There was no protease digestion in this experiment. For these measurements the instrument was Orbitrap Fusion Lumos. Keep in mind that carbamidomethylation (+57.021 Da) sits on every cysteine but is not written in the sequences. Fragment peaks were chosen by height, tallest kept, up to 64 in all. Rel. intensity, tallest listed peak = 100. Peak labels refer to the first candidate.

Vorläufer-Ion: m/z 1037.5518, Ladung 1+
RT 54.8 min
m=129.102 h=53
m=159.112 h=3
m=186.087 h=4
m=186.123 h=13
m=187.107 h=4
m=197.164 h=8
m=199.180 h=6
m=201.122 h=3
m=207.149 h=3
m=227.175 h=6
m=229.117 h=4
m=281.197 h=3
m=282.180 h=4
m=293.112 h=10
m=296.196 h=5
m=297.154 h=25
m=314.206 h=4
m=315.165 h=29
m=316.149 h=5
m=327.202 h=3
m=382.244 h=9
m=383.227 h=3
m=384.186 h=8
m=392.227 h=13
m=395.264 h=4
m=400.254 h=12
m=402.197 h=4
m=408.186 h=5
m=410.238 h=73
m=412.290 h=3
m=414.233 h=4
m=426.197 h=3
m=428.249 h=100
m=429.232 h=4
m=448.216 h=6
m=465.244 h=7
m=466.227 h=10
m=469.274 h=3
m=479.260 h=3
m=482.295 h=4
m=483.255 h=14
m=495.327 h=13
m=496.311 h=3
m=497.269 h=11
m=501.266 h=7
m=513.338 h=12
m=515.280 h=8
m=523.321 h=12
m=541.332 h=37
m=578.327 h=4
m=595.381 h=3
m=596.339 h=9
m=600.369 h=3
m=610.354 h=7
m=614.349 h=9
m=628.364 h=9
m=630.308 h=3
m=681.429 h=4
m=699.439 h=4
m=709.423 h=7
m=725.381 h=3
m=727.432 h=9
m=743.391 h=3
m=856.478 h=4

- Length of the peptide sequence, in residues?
  The peptide is 9 residues long.

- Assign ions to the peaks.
  b(3) +EGK (315.165), b(4) +L (428.249), b(5) +I (541.332), b(6) +S (628.364), b(7) +V (727.432), b(8) +E (856.478), y(2)-H2O (293.112), b(4)-H2O (410.238), b(5)-H2O (523.321), b(6)-H2O (610.354), b(7)-H2O (709.423), a(4) (400.254), a(5) (513.338), a(6) (600.369), a(7) (699.439), int SV-CO (159.112), int GK (186.123), int SV (187.107), int LI-CO (199.180), int IS (201.122), int LI (227.175), int VE (229.117), int LIS-H2O (296.196), int LIS (314.206), int SVE (316.149), int GKLI (412.290), int ISVE (429.232)

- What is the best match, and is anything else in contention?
  EGKLISVEY [secure]

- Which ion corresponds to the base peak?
  At m/z 428.249 the ion is b(4), which denotes the first 4 residues (EGKL), charge 1+.

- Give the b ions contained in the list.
  b3, b4, b5, b6, b7 and b8.

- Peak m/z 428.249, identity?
  What appears at m/z 428.249 is b(4), namely the first 4 residues (EGKL), charge 1+.

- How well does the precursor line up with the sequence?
  The theoretical m/z is 1037.5514, which gives an error of +0.4 ppm.